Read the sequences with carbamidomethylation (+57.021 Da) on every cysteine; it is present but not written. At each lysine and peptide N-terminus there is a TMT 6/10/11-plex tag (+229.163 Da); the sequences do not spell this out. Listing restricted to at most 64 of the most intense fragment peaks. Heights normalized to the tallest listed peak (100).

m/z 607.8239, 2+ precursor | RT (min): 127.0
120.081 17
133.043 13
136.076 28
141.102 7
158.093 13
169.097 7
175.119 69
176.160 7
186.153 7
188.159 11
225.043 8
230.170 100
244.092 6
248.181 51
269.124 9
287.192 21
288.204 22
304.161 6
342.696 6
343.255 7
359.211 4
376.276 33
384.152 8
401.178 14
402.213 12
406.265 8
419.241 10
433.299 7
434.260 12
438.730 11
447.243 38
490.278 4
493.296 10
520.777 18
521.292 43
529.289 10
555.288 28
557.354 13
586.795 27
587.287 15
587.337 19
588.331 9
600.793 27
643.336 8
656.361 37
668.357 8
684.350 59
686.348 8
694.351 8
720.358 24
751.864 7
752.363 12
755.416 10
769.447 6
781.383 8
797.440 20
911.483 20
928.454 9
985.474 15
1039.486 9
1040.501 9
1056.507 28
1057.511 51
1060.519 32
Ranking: {"GFSYLNER": "firm, 99%"}
Modified residues: only the fixed ones | Elemental formula: C52[13C]4H84N13[15N]O16 | Theoretical neutral mass: 1213.6294 Da | Mass error: +3.1 ppm | Matched intensity: 43% | Taxon: Homo sapiens | Residues whose order the peaks leave open: none
Explained peaks:
| m/z | ion |
|---|---|
| 120.081 | Imm-F |
| 136.076 | Imm-Y |
| 158.093 | y1-NH3 |
| 175.119 | y1 |
| 230.170 | intact tag |
| 287.192 | b1 |
| 304.161 | y2 |
| 401.178 | y3-NH3 |
| 406.265 | a2 |
| 434.260 | b2 |
| 493.296 | a3 |
| 521.292 | b3 |
| 656.361 | a4 |
| 684.350 | b4 |
| 694.351 | y5 |
| 769.447 | a5 |
| 781.383 | y6 |
| 797.440 | b5 |
| 911.483 | b6 |
| 928.454 | y7 |

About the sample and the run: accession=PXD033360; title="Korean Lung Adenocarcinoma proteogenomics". Sample species: Homo sapiens. Sample conditions: material: lung tissue; clinical group: never-smoker lung adenocarcinoma without EGFR or ALK alteration; extract: tryptic peptides, high-pH reversed-phase fraction, global proteome; fraction: 22. The peptides come from proteins digested with trypsin. Run on Q Exactive, fragmented with HCD.